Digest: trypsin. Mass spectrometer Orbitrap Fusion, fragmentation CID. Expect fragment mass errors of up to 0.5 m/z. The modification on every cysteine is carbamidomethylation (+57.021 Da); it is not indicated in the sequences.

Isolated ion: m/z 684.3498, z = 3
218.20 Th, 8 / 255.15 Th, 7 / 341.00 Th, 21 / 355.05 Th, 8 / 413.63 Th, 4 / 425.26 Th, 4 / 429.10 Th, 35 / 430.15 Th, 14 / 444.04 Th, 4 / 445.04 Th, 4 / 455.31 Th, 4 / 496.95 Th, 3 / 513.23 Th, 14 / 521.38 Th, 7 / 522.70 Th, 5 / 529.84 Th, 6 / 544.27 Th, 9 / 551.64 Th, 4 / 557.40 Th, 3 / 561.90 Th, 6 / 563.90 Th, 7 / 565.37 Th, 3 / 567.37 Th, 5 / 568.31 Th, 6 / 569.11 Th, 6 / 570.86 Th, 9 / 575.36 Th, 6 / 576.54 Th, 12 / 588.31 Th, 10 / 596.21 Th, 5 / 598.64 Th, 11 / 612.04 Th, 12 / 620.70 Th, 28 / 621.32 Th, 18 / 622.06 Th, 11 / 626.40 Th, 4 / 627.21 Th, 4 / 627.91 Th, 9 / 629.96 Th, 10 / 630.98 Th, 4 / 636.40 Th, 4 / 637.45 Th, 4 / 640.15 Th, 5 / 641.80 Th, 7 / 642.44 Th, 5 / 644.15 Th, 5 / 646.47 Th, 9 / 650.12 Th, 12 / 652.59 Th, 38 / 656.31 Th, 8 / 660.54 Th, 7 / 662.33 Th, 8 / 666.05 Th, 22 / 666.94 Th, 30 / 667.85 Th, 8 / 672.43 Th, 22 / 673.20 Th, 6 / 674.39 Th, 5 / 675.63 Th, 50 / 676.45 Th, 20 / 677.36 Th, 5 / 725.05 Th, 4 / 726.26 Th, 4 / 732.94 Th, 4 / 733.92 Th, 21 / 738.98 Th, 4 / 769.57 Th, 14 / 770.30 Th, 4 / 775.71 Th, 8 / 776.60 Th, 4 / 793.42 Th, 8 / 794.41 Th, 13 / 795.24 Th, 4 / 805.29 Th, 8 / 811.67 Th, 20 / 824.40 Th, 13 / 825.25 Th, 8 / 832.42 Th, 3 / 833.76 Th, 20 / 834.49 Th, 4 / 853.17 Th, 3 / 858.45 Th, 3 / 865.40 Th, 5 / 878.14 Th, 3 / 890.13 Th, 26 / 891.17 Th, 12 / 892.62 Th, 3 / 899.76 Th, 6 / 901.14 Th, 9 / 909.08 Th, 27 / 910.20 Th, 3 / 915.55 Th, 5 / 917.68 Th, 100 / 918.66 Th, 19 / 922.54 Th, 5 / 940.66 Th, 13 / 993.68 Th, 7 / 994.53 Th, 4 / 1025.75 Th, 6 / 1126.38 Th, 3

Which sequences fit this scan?
NGTIQAIASHHQPHEPDAK - 0.99

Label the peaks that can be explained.
y2+ (218.20), b3-H2O+ (255.15), b9++ (429.10), y9++ (529.84), y10++ (598.64), b12++ (629.96), y11++ (641.80), y18+++ (646.47), y13++ (733.92), y14++ or b8+ (769.57), y7+ (793.42), b15++ (811.67), y15++ (833.76), y16++ (890.13), b17++ (917.68), y17++ (940.66)

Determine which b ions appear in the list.
b9, b12, b15 and b17.